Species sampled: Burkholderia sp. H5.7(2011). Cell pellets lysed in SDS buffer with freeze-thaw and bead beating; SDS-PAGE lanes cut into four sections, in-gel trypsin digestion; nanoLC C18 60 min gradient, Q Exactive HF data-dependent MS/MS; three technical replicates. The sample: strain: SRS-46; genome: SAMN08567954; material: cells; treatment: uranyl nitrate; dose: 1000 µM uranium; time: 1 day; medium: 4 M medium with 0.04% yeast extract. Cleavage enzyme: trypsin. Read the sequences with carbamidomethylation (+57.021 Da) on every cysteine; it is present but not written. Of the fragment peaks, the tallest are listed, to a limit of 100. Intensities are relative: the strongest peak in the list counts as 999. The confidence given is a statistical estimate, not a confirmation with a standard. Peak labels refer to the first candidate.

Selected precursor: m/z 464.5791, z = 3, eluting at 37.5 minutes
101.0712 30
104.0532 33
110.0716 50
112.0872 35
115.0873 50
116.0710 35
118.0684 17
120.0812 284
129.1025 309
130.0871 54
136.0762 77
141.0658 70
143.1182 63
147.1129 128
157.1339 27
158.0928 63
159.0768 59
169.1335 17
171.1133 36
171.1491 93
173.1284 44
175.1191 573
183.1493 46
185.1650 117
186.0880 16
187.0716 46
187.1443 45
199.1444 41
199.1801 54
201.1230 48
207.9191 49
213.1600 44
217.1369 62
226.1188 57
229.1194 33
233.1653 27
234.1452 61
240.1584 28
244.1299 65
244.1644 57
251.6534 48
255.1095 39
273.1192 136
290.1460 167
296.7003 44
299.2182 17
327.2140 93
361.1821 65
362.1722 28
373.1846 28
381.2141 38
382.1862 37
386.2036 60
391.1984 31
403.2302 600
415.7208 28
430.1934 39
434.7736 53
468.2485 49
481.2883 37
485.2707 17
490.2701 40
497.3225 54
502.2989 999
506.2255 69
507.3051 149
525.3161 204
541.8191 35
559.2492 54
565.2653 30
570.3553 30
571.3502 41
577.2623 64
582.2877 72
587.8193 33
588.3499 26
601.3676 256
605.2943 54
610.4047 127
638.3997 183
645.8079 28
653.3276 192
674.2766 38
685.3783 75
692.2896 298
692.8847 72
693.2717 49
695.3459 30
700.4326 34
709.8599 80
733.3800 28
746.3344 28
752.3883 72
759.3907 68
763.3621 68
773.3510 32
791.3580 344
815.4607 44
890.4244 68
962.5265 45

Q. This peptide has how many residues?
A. Peptide length = 12 residues.

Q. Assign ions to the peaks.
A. immonium R-NH3 = 112.0872, immonium F = 120.0812, y1-NH3 = 158.0928, a2 = 159.0768, internal-VV-CO = 171.1491, y1 = 175.1191, internal-VL-CO = 185.1650, b2 = 187.0716, internal-VV = 199.1444, internal-LD-CO = 201.1230, internal-VL = 213.1600, internal-LD = 229.1194, internal-DK = 244.1299, y4 2+ = 251.6534, y2-NH3 = 273.1192, y2 = 290.1460, internal-FDV = 362.1722, y3-NH3 = 386.2036, internal-DKF = 391.1984, y3 = 403.2302, b4 = 430.1934, y4-NH3 = 485.2707, internal-KFDV = 490.2701, y4 = 502.2989, internal-DDKF = 506.2255, b5-H2O = 559.2492, b5 = 577.2623, y5 = 601.3676, b6-H2O = 674.2766, b6 = 692.2896, y6 = 700.4326, a7 = 763.3621, b7-H2O = 773.3510, b7 = 791.3580, y7 = 815.4607, b8 = 890.4244, y8 = 962.5265

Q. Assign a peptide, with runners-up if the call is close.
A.
#1 ADDKFDVVVLDR [very high]